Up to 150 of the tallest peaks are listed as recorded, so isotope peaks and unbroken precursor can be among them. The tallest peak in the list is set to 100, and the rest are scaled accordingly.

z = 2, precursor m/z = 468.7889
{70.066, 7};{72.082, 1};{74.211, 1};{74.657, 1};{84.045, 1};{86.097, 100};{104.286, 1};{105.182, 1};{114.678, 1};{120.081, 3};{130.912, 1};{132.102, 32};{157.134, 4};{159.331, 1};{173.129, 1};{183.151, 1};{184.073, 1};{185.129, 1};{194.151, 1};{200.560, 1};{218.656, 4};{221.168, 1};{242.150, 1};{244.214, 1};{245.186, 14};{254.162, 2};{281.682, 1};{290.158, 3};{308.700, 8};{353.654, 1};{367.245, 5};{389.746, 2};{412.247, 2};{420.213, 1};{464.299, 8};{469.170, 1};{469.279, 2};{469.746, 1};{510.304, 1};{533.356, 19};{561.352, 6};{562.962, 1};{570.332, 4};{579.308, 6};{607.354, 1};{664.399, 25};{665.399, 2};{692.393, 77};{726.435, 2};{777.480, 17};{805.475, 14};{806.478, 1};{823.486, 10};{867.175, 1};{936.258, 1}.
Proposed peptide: LPRPPMLL
Estimated confidence: 0.99
Other possibilities: none close
Modified residues: none
Formula: C44H77N11O9S
Calculated mass: 935.5626 Da
Intensity explained: 87%
Bond coverage: 7 of 7
Observed mass: 935.563 Da
Ions assigned: 132.102 y1 | 245.186 y2 | 570.332 y5 | 726.435 y6 | 823.486 y7 | 412.247 y7++ | 367.245 b3 | 464.299 b4 | 561.352 b5 | 692.393 b6 | 805.475 b7 | 183.151 a2 | 533.356 a5 | 664.399 a6 | 777.480 a7 | 254.162 internal-PR | 579.308 internal-PRPPM | 70.066 imm P | 86.097 imm L/I | 665.399 a6 13C | 806.478 b7 13C

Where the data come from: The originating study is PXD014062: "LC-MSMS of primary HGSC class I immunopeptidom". Organism(s): Homo sapiens. Sample conditions: material: ovarian tumor tissue; clinical group: high-grade serous ovarian carcinoma; extract: MHC class I immunoprecipitated peptides (W6/32). Note that the peptides were measured with no protease digestion. Measurements were performed with Q Exactive HF as the instrument.